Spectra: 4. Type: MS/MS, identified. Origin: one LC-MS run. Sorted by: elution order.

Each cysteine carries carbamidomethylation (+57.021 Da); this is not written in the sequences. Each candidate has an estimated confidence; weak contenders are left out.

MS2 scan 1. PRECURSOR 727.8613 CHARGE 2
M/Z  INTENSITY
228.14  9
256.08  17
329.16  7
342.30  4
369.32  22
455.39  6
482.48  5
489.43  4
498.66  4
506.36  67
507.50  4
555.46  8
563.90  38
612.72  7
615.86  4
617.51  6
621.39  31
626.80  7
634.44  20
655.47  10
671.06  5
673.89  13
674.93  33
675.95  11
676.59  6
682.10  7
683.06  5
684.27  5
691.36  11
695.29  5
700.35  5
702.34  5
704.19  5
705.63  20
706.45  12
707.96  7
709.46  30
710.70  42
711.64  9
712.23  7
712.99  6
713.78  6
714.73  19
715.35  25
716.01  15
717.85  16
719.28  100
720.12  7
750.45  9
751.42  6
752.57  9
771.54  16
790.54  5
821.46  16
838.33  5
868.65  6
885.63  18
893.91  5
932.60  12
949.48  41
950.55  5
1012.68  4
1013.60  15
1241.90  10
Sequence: NVDIQNHQPFSR
ID confidence: confident, 99%
Molecular formula: C62H95N21O20; Error: +1.3 ppm; Matched intensity: 44%; From protein: Protein HOS4 (HOS4, P40480); Residues: 139-150
Fragment matches: 506.36: y4; 634.44: y5; 771.54: y6; 885.63: y7; 1013.60: y8; 563.90: y9^2+; 621.39: y10^2+; 671.06: y11^2+; 329.16: b3; 821.46: b7; 949.48: b8; 489.43: y4-NH3; 932.60: b8-NH3; 719.28: parent-H2O^2+; 950.55: b8 isotope

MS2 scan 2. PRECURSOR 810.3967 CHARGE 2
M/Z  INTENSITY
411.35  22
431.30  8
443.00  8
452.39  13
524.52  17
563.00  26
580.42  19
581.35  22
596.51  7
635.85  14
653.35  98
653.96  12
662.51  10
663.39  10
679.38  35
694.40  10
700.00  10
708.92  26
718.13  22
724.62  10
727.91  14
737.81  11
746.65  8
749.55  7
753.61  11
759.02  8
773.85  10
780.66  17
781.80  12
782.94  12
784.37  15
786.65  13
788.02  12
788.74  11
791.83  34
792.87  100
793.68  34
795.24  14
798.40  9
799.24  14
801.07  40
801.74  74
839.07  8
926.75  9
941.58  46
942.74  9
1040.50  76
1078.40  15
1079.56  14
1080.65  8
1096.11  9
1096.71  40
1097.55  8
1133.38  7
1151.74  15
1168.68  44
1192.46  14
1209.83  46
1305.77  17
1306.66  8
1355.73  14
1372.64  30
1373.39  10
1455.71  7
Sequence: NAEHQVCSGILYTK
ID confidence: confident, 99%
Molecular formula: C69H110N20O23S; Error: +0.9 ppm; Matched intensity: 52%; From protein: Pleckstrin homology domain protein OPY1 (OPY1, P38271); Residues: 212-225
Fragment matches: 411.35: y3; 524.52: y4; 694.40: y6; 941.58: y8; 1040.50: y9; 1168.68: y10; 1305.77: y11; 653.35: y11^2+; 718.13: y12^2+; 753.61: y13^2+; 452.39: b4; 580.42: b5; 679.38: b6; 1096.71: b10; 1209.83: b11; 1372.64: b12; 1151.74: y10-NH3; 662.51: b6-NH3; 596.51: b11-H2O^2+; 1355.73: b12-NH3; 1455.71: b13-H2O; 801.74: parent-H2O^2+; 942.74: y8 isotope; 1097.55: b10 isotope; 1306.66: y11 isotope

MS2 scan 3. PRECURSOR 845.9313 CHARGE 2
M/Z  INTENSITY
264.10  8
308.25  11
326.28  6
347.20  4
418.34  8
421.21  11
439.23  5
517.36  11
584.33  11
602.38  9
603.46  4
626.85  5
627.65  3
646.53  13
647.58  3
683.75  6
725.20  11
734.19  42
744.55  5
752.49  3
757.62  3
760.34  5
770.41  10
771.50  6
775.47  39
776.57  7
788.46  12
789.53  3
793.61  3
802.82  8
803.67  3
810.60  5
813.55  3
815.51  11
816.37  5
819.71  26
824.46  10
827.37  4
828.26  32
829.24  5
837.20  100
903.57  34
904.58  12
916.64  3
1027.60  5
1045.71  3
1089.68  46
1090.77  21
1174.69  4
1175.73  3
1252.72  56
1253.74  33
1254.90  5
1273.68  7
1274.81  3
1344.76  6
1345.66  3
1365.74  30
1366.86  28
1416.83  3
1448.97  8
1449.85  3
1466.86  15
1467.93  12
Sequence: SHTIYWKEEVAATR
ID confidence: confident, 99%
Molecular formula: C76H115N21O23; Error: +0.3 ppm; Matched intensity: 81%; From protein: Acetyl-CoA carboxylase (ACC1, Q00955); Residues: 671-684
Fragment matches: 347.20: y3; 418.34: y4; 517.36: y5; 646.53: y6; 775.47: y7; 903.57: y8; 1089.68: y9; 1252.72: y10; 626.85: y10^2+; 1365.74: y11; 1466.86: y12; 734.19: y12^2+; 802.82: y13^2+; 326.28: b3; 439.23: b4; 602.38: b5; 788.46: b6; 916.64: b7; 1045.71: b8; 1174.69: b9; 1273.68: b10; 1344.76: b11; 725.20: y12-H2O^2+; 308.25: b3-H2O; 421.21: b4-H2O; 584.33: b5-H2O; 770.41: b6-H2O; 1027.60: b8-H2O; 837.20: parent-H2O^2+; 603.46: b5 isotope; 647.58: y6 isotope; 771.50: b6-H2O isotope; 776.57: y7 isotope; 789.53: b6 isotope; 904.58: y8 isotope; 1090.77: y9 isotope; 1175.73: b9 isotope; 1253.74: y10 isotope; 1274.81: b10 isotope; 1345.66: b11 isotope; 1366.86: y11 isotope; 1467.93: y12 isotope

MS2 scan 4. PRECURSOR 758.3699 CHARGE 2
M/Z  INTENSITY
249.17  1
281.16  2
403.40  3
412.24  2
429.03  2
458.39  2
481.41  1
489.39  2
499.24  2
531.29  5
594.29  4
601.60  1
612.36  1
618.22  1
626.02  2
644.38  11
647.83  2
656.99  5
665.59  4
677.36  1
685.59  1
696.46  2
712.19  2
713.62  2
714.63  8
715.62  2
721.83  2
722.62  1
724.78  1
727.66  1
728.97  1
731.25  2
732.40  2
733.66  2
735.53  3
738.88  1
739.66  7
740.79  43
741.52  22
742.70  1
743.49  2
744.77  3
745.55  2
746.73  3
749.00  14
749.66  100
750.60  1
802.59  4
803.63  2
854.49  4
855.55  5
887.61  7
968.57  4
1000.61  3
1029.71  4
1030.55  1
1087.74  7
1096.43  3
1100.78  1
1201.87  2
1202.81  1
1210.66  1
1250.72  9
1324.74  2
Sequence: QHYSLQDLQNNR
ID confidence: confident, 99%
Molecular formula: C63H98N22O22; Error: +1.7 ppm; Matched intensity: 53%; From protein: Importin subunit beta-2 (KAP104, P38217); Residues: 65-76
Fragment matches: 403.40: y3; 531.29: y4; 644.38: y5; 887.61: y7; 1000.61: y8; 1087.74: y9; 1250.72: y10; 741.52: y6-H2O; 412.24: b3-NH3; 499.24: b4-NH3; 854.49: b7-H2O; 855.55: b7-NH3; 968.57: b8-NH3; 749.66: parent-H2O^2+; 742.70: y6-H2O isotope

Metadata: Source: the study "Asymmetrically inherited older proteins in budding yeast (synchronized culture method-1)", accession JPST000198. The sample comes from Saccharomyces cerevisiae. Conditions of this sample: material: daughter cells; treatment: alpha-factor synchronization; time: one cell cycle after G1 release; fraction: fraction 14. The protease here was trypsin. MS used: LTQ Orbitrap. Fragment m/z values are accurate only to about 0.5.